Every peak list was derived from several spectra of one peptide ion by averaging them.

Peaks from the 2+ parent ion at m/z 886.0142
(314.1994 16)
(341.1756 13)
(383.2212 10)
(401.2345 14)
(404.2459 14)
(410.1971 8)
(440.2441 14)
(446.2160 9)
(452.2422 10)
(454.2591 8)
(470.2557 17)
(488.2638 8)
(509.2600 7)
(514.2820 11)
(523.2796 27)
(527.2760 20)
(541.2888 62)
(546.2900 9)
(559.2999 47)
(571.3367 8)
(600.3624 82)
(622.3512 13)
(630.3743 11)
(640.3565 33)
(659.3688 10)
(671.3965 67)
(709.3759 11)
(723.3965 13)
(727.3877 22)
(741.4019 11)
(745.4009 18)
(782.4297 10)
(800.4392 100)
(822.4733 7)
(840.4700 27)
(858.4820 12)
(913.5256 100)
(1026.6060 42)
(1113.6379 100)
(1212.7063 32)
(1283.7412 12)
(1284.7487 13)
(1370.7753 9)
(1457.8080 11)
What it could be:
- TVLSSAVSLLEAPVASVK: 0.99
PTMs: none | Elemental formula: C79H139N19O26 | Calculated monoisotopic mass: 1770.0139 Da | Bonds covered: 11 of 17 | Residues the ladder does not order: T1-L3, P13-V14, A15-K18
Annotated peaks:
y4 404.2459
y6 +PV 600.3624
y7 +A 671.3965
y8 +E 800.4392
y9 +L 913.5256
y10 +L 1026.6060
y11 +S 1113.6379
y12 +V 1212.7063
y13 +A 1283.7412
y14 +S 1370.7753
y15 +S 1457.8080
b3 +TVL 314.1994
b4 +S 401.2345
b5 +S 488.2638
b6 +A 559.2999
b8 +VS 745.4009
b9 +L 858.4820
y8-18 782.4297
b4-18 383.2212
b5-18 470.2557
b6-18 541.2888
b7-18 640.3565
b8-18 727.3877
b9-18 840.4700
internal PVASV 454.2591
y13 isotope 1284.7487

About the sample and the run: Material from Zea mays was analysed. Fragmentation by CID.